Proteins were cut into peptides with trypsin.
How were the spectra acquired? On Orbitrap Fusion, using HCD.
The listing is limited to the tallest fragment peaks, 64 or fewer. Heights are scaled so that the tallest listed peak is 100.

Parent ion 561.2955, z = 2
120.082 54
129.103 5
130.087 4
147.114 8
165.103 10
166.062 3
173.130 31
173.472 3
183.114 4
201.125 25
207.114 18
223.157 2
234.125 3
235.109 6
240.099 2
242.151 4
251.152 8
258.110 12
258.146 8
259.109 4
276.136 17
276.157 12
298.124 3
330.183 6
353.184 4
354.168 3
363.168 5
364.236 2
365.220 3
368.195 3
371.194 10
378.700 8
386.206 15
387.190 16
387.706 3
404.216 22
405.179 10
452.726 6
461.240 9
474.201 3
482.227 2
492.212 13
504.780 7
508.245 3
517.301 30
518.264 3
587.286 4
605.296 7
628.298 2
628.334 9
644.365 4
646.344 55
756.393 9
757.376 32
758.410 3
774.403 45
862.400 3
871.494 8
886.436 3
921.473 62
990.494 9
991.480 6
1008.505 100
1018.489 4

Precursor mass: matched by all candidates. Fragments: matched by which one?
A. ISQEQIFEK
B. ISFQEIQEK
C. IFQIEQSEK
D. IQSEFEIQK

Result: B, ISFQEIQEK.

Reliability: very high
Fragment annotation: y1 (147.11) | y2 (276.16) | y3 (404.22) | y4 (517.30) | y5 (646.34) | y6 (774.40) | y6^2+ (387.71) | y7 (921.47) | y7^2+ (461.24) | y8 (1008.51) | b2 (201.13) | b5 (605.30) | y1-H2O (129.10) | y1-NH3 (130.09) | y2-H2O (258.15) | y3-H2O (386.21) | y3-NH3 (387.19) | y5-H2O (628.33) | y6-H2O (756.39) | y6-NH3 (757.38) | y6-H2O^2+ (378.70) | y7-NH3^2+ (452.73) | y8-H2O (990.49) | y8-NH3 (991.48) | b2-H2O (183.11) | b3-H2O (330.18) | b5-H2O (587.29) | a2 (173.13) | internal SF-CO (207.11) | internal SF (235.11) | internal QE-H2O (240.10) | internal IQ (242.15) | internal QE (258.11) | internal FQ (276.14) | internal QEI-H2O (353.18) | internal SFQ (363.17) | internal QEI (371.19) | internal FQE (405.18) | internal SFQE (492.21) | internal FQEI (518.26) | immonium F (120.08)